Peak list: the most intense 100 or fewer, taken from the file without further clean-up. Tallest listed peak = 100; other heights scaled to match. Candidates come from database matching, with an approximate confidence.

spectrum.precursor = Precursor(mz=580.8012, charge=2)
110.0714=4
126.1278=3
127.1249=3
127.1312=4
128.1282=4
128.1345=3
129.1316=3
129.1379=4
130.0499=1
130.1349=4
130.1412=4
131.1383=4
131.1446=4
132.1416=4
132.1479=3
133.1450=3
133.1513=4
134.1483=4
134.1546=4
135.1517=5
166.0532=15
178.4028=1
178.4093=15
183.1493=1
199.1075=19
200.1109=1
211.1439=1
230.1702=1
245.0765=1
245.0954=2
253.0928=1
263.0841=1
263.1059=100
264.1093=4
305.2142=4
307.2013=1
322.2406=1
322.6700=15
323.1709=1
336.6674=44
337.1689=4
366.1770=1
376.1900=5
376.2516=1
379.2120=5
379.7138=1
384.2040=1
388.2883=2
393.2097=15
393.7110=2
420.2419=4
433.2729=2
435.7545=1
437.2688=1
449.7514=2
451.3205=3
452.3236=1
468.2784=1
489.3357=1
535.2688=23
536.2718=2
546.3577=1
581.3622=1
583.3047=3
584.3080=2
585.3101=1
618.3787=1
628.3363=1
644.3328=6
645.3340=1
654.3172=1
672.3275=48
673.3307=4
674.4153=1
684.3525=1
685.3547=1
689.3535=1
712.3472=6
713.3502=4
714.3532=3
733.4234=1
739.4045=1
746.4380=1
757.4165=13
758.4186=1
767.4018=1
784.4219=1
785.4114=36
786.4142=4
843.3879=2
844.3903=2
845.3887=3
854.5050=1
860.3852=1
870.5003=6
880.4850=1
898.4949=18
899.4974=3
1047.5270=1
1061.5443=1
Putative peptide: (+304.21)-DDHLLPM(+15.99) (99%)
PTMs: a TMTpro tag on the N-terminus and oxidation on M7 | Formula: C44[13C]7H82N10[15N]2O16S | Theoretical neutral mass: 1159.5868 Da | Bonds covered: 6 of 6 | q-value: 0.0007 | Protein match: Cation-dependent mannose-6-phosphate receptor (M6PR, P20645) | Location: 271-277 | Taxon: Homo sapiens | Observed mass: 1159.588 Da | Order taken from the database: none
Ion assignments: 166.0532 y1, 263.1059 y2, 376.1900 y3, 420.2419 b1, 535.2688 b2, 672.3275 b3, 785.4114 b4, 393.2097 b4 2+, 898.4949 b5, 449.7514 b5 2+, 199.1075 y2-CH4SO, 245.0954 y2-H2O, 654.3172 b3-H2O, 767.4018 b4-H2O, 384.2040 b4-H2O 2+, 880.4850 b5-H2O, 644.3328 a3, 757.4165 a4, 870.5003 a5, 183.1493 int LP-CO, 211.1439 int LP, 253.0928 int DH, 366.1770 int DHL, 110.0714 immonium H, 305.2142 whole tag, 126.1278 tag reporter, 127.1249 tag reporter, 127.1312 tag reporter, 128.1282 tag reporter, 128.1345 tag reporter, 129.1316 tag reporter, 129.1379 tag reporter, 130.1349 tag reporter, 130.1412 tag reporter, 131.1383 tag reporter, 131.1446 tag reporter, 132.1416 tag reporter, 132.1479 tag reporter, 133.1450 tag reporter, 133.1513 tag reporter, 134.1483 tag reporter, 134.1546 tag reporter, 135.1517 tag reporter, 200.1109 y2-CH4SO M+1, 264.1093 y2 M+1, 393.7110 b4 2+ M+1, 536.2718 b2 M+1, 645.3340 a3 M+1, 673.3307 b3 M+1, 758.4186 a4 M+1, 786.4142 b4 M+1, 899.4974 b5 M+1

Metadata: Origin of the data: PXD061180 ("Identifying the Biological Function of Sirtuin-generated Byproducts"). Taxon: Homo sapiens. Sample conditions: strain: HCT116; material: cell lysate; extract: soluble fraction after 48-58 °C heat gradient; multiplexed treatments: water control, O-acetyl-ADP-ribose, ADP-ribose, nicotinamide, NAD, AMP (1 mM each). Enzyme used for proteolysis: trypsin. The spectra come from Orbitrap Fusion Lumos, and fragmentation was by HCD.